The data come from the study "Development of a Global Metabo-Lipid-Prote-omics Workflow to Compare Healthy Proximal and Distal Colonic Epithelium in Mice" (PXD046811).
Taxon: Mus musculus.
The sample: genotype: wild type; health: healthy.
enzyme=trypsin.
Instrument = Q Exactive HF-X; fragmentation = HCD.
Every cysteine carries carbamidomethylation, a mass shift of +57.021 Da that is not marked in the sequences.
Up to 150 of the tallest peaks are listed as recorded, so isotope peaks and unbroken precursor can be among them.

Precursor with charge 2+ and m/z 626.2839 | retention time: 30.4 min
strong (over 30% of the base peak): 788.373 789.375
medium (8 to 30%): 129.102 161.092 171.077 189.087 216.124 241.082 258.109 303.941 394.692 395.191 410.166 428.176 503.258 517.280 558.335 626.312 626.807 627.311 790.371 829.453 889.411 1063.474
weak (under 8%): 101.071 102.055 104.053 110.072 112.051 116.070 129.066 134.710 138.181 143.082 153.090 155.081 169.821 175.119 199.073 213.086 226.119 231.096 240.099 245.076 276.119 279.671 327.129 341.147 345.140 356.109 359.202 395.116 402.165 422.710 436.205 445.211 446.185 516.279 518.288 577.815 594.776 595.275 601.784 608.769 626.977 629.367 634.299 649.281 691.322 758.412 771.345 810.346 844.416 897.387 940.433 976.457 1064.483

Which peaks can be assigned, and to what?
175.119  y(1)
359.202  y(3)
503.258  y(5)
634.299  y(6)
691.322  y(7)
788.373  y(8)
394.692  y(8)(2+)
889.411  y(9)
445.211  y(9)(2+)
976.457  y(10)
1063.474  y(11)
189.087  b(2)
276.119  b(3)
771.345  y(8)-NH3
436.205  y(9)-H2O(2+)
171.077  b(2)-H2O
258.109  b(3)-H2O
345.140  b(4)-H2O
446.185  b(5)-H2O
161.092  a(2)
155.081  PG internal
104.053  imm(M)
395.191  y(8)(2+) 13C
789.375  y(8) 13C
790.371  y(8) 13C2
1064.483  y(11) 13C

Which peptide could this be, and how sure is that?
STSSTPGMGSPSR
Certainty: high

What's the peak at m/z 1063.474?
mz=1063.474; ion=y(11); description=the last 11 residues (SSTPGMGSPSR), charge 1+